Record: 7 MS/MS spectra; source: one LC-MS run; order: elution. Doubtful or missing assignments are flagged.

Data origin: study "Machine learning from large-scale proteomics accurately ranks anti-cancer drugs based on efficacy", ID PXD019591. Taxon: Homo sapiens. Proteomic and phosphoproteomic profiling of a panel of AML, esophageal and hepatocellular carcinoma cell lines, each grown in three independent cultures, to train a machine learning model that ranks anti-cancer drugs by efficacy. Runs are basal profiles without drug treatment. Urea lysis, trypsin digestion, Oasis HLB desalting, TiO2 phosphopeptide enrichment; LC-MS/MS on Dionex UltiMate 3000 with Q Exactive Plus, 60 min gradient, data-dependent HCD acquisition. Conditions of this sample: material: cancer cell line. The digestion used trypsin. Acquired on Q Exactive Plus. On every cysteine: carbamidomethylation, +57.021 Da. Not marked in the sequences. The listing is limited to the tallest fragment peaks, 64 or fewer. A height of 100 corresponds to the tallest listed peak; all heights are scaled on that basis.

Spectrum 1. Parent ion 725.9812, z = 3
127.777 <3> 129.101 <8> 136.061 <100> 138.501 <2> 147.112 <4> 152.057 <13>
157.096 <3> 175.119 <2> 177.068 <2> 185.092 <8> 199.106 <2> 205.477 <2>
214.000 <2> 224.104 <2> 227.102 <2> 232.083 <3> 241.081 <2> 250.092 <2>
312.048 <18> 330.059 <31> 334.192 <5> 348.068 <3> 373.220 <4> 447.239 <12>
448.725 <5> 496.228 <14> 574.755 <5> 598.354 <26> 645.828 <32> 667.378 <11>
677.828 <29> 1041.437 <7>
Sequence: no peptide assigned

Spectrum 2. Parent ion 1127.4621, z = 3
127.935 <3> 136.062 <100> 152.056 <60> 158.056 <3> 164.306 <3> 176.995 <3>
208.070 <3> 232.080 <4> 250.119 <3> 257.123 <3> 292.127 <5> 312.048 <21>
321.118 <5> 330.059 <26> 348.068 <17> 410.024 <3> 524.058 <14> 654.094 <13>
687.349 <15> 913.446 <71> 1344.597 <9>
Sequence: not identified

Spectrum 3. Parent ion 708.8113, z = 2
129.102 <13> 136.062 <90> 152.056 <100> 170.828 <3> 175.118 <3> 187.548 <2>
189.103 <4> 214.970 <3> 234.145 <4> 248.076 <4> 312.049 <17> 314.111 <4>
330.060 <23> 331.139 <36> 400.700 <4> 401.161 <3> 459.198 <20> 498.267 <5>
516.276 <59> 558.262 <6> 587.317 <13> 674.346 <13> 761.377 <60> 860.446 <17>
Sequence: not identified

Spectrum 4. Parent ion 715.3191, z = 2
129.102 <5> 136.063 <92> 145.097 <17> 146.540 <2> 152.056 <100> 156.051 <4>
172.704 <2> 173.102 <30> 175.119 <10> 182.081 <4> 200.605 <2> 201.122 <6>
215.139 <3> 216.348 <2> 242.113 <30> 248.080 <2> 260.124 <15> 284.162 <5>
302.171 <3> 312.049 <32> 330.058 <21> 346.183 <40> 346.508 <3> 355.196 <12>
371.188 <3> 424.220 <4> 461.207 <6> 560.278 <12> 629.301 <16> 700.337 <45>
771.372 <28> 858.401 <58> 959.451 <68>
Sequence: TASLTSAAS[Phospho]VDGNR
Match probability: 99%
Lower-ranked matches: none found
Fragment ions:
a2 145.097
y1 175.119
SL internal 201.122
LT internal 215.139
b3-18 242.113
b3 260.124
SLT-18 internal 284.162
SLT internal 302.171
y3 346.183
b4-18 355.196
y4 461.207
y5 560.278
y6-98 629.301
y7-98 700.337
y8-98 771.372
y9-98 858.401
y10-98 959.451

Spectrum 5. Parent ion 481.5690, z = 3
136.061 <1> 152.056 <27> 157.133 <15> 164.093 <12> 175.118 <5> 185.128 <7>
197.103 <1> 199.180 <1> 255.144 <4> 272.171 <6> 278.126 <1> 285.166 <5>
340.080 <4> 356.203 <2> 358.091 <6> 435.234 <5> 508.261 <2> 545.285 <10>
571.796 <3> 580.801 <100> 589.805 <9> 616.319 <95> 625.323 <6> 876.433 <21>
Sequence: LAAGRPFNT[Phospho]YPR
Match probability: 98%
Lower-ranked matches: none found
Fragment ions:
a2 157.133
y1 175.118
b2 185.128
y2-17 255.144
y2 272.171
AGR internal 285.166
AAGR internal 356.203
y3 435.234
y9-98(2+) 545.285
y10-98(2+) 580.801
y11-98(2+) 616.319
y7-98 876.433

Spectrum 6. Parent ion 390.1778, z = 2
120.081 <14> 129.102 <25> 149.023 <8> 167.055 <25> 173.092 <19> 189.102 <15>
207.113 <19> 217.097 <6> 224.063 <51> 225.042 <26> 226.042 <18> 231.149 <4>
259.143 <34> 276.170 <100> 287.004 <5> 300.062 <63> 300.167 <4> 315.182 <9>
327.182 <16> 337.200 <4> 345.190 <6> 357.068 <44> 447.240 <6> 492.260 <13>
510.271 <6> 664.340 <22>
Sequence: unknown

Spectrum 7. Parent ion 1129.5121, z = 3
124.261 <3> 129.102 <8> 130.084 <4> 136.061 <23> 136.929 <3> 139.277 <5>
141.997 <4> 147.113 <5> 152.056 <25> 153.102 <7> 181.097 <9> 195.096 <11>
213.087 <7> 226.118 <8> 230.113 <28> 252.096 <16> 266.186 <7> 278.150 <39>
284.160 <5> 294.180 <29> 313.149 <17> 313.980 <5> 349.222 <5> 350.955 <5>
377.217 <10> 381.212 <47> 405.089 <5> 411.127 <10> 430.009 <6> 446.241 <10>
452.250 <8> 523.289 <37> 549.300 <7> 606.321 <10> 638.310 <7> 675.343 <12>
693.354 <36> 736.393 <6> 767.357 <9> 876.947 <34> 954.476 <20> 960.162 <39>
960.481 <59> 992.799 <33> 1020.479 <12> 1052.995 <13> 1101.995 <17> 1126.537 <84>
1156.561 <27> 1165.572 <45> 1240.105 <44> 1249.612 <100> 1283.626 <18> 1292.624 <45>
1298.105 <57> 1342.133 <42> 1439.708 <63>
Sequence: TQT[Phospho]PPVSPAPQPTEERLPSS[Phospho]PVYEDAASFK
Match probability: 65%
Lower-ranked matches: TQT[Phospho]PPVSPAPQPTEERLPS[Phospho]SPVYEDAASFK (15%); TQT[Phospho]PPVSPAPQPT[Phospho]EERLPSSPVYEDAASFK (10%)
Positional isomers that this scan does not fully resolve.
Fragment ions for the leading candidate:
y1-18 129.102
y1-17 130.084
y1 147.113
b2-17 213.087
PQ internal 226.118
b2 230.113
PVS internal 284.160
y2 294.180
b3-98 313.149
y3 381.212
b3 411.127
y4 452.250
y5 523.289
PPVSPA internal 549.300
b6-98 606.321
y6 638.310
b7-98 693.354
y7 767.357
y27(3+) 992.799
y19(2+) 1101.995
y10 1126.537
y21-98(2+) 1165.572
y23-98(2+) 1249.612
y24(2+) 1342.133
y27-98(2+) 1439.708